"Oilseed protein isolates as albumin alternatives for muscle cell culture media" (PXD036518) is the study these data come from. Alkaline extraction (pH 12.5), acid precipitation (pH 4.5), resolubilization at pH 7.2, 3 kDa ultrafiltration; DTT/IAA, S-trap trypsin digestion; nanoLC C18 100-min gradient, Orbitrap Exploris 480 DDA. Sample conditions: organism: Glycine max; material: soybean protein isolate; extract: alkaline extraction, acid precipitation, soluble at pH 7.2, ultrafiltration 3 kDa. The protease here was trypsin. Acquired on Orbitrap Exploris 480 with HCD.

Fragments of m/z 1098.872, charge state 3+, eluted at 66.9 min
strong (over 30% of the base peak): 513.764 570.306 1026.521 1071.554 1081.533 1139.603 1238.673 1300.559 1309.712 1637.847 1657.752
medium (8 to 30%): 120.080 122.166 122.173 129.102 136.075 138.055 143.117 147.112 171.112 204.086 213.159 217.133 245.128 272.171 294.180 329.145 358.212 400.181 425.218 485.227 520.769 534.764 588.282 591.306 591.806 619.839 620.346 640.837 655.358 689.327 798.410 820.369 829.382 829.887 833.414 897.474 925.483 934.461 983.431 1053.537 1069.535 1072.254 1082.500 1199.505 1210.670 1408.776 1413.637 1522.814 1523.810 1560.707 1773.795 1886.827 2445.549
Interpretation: VALQRDDVELVAVNDPFITTDYMTYMFK (prob. 0.99)
Modified residues: none
Calculated monoisotopic mass: 3293.5988 Da
Matched intensity: 69%
Bonds covered: 21 of 27
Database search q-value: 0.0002
Precursor neutral mass: 3293.594 Da
Residues whose order the peaks leave open: V1-A2, L3-D7, T20-D21
Explained peaks: 120.080 (immonium F); 129.102 (y1-H2O+); 136.075 (immonium Y); 143.117 (a2+); 147.112 (y1+); 171.112 (b2+); 213.159 (internal-LV); 217.133 (internal-PF-CO); 245.128 (internal-PF); 294.180 (y2+); 329.145 (internal-VND); 358.212 (internal-PFI); 400.181 (internal-AVND); 425.218 (y3+); 513.764 (b9++); 570.306 (b10++); 588.282 (y4+); 619.839 (b11++); 620.346 (b11++ 13C); 655.358 (b12++); 689.327 (y5+); 798.410 (b7+); 820.369 (y6+); 829.382 (y13++); 829.887 (y13++ 13C); 897.474 (b8+); 983.431 (y7+); 1026.521 (b9+); 1139.603 (b10+); 1199.505 (y9+); 1210.670 (a11+); 1238.673 (b11+); 1300.559 (y10+); 1309.712 (b12+); 1408.776 (b13+); 1413.637 (y11+); 1522.814 (b14+); 1523.810 (b14+ 13C); 1560.707 (y12+); 1637.847 (b15+); 1657.752 (y13+); 1886.827 (y15+)